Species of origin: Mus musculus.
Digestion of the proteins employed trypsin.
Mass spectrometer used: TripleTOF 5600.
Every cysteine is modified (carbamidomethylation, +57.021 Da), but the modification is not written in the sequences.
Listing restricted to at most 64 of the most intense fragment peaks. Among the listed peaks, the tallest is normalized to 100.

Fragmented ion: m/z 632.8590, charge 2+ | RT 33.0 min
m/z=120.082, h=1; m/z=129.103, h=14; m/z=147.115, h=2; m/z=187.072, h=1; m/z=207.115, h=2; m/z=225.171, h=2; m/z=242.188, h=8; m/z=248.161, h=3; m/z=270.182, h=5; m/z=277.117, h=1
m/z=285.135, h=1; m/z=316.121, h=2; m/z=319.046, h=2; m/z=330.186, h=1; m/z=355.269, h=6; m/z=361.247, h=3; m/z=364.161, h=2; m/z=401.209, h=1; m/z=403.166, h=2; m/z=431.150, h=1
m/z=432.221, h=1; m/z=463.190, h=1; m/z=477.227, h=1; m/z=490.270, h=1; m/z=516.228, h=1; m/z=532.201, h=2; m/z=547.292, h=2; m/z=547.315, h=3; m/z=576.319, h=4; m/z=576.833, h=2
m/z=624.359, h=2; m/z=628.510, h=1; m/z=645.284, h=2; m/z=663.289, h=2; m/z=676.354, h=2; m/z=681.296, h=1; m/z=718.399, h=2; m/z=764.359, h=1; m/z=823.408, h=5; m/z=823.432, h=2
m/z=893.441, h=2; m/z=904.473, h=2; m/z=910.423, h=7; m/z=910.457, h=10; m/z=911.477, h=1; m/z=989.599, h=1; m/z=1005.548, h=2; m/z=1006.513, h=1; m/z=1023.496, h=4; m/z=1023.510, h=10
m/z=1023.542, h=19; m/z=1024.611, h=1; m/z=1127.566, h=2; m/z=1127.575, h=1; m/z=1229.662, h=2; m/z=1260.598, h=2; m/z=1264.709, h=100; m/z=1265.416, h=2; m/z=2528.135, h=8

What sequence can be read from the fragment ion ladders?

The precursor ion at m/z 632.8590 carries charge 2+, so its neutral mass is 1263.703 Da.

y ladder, starting at 19.018 for water plus a proton, read from the C-terminus:
y1 147.115: +128.097 = K
y2 248.161: +101.046 = T
y3 361.247: +113.086 = L/I
y ion 547.315: +186.068 = a gap that could be W, or A + D, or E + G
y ion 676.354: +129.039 = E
y ion 823.408: +147.054 = F
y ion 910.457: +87.049 = S
y ion 1023.542: +113.085 = L/I
What remains between the final y ion and the whole peptide (MH+)? 241.17 = a gap that could be K + L/I

The b series goes from the N-terminus, and its starting value is a proton (1.007):
b2 242.188: +241.181 = a gap that could be K + L/I
b3 355.269: +113.081 = L/I
b ion 718.399: +363.130 = a gap (residues unknown)
b ion 904.473: +186.074 = a gap that could be W, or A + D, or E + G
Whole peptide (MH+, less water) minus the last b ion: 342.23 = a gap (residues unknown)

These singly charged ions give only part of the sequence: (241.181 Da)LSFE(186.074 Da)LTK. L = Leu or Ile.

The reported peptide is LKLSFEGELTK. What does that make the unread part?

241.181 Da is LK, whose residues add up to 241.179.
186.074 Da is GE, whose residues add up to 186.064.
Its calculated mass is 1263.707 Da, and the precursor gives 1263.703.

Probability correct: 0.99
Fragment matches:
ion	m/z
immonium F	120.082
y(1)-H2O	129.103
y(1)	147.115
b(2)	242.188
y(2)	248.161
b(3)	355.269
y(3)	361.247
y(5)	547.315
y(10) 2+	576.319
precursor-NH3 2+	624.359
y(6)	676.354
b(6)	718.399
y(7)	823.408
y(8)-NH3	893.441
b(8)	904.473
y(8)	910.457
y(9)-NH3	1006.513
y(9)	1023.542